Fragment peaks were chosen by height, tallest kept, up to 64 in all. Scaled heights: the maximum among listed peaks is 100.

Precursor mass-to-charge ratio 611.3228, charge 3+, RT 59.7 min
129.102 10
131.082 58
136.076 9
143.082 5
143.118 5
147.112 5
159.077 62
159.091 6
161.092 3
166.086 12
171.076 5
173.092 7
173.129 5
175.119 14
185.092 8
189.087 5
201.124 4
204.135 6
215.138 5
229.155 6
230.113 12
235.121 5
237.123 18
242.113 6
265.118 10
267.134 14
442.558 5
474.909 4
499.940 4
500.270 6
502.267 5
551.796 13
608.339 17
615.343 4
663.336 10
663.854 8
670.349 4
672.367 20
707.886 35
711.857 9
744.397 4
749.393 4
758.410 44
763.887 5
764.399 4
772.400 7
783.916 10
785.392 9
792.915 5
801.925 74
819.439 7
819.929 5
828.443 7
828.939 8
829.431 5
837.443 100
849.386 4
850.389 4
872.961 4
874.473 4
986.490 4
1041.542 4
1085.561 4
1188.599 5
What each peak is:
175.119  y1
874.473  y7
502.267  y8^2+
551.796  y9^2+
608.339  y10^2+
672.367  y11^2+
707.886  y12^2+
758.410  y13^2+
801.925  y14^2+
837.443  y15^2+
872.961  y16^2+
159.077  b2
230.113  b3
986.490  y8-NH3
1085.561  y9-NH3
663.854  y11-NH3^2+
792.915  y14-H2O^2+
828.443  y15-H2O^2+
131.082  a2
143.082  internal AA
161.092  internal ST-CO
171.076  internal ST-H2O
173.092  internal TA
189.087  internal ST
828.939  y15-H2O^2+ M+1
Best hit: SAASTAQLVEATEELRR (confidence 0.99)
Mods: none | Molecular formula: C75H130N24O29 | Theoretical neutral mass: 1830.9436 Da | Precursor mass error: +1.6 ppm | Share of listed intensity explained: 67% | Cleavages seen: 11 of 16 | Protein match: Laminin subunit beta-2 (LAMB2, P55268) | Residues whose order the peaks leave open: A11-R16

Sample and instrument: Origin (species): Homo sapiens. Experimental condition: material: lung tissue; clinical group: adjacent non-malignant lung tissue; method: nanoLC-MS/MS, Q Exactive Plus, data-dependent, label-free. Precursor fragmentation: HCD.